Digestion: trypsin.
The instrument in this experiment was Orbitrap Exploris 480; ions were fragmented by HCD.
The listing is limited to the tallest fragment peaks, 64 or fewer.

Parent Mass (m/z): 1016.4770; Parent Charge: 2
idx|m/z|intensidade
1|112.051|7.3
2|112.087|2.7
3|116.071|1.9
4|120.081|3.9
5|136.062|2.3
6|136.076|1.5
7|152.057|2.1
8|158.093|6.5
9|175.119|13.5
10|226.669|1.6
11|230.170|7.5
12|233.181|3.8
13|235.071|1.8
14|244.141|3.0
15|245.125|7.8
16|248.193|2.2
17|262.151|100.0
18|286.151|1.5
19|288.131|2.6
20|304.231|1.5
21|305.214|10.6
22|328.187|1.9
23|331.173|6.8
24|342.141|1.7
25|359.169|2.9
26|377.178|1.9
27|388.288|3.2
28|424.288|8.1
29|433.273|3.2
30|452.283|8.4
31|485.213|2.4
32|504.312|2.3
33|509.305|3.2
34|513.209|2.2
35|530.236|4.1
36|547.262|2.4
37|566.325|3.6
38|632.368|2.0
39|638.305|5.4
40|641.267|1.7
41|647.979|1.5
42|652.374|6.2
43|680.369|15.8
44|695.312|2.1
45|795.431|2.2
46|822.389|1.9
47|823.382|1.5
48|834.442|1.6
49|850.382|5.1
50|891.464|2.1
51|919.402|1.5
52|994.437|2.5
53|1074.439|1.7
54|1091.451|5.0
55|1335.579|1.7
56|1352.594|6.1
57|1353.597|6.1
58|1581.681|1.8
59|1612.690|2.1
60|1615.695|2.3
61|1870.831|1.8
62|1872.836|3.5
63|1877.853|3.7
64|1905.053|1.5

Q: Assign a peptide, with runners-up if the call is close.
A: [TMTpro]-FGGNPGGFGNQGGFGN[Deamidated]SR (near certain)

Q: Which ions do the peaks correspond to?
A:
112.09 → imm R-NH3
120.08 → imm F
158.09 → y1-NH3
175.12 → y1
244.14 → y2-H2O
245.13 → y2-NH3
262.15 → y2
305.21 → cleaved tag
359.17 → y3-H2O
377.18 → y3
424.29 → a1
452.28 → b1
509.31 → b2
530.24 → int PGGFGN
566.33 → b3
652.37 → a4
680.37 → b4
695.31 → y7
834.44 → b6
891.46 → b7
919.40 → y9-H2O
994.44 → y10
1335.58 → y14-NH3
1352.59 → y14
1353.60 → y14 13C

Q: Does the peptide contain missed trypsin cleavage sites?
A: Count: 0.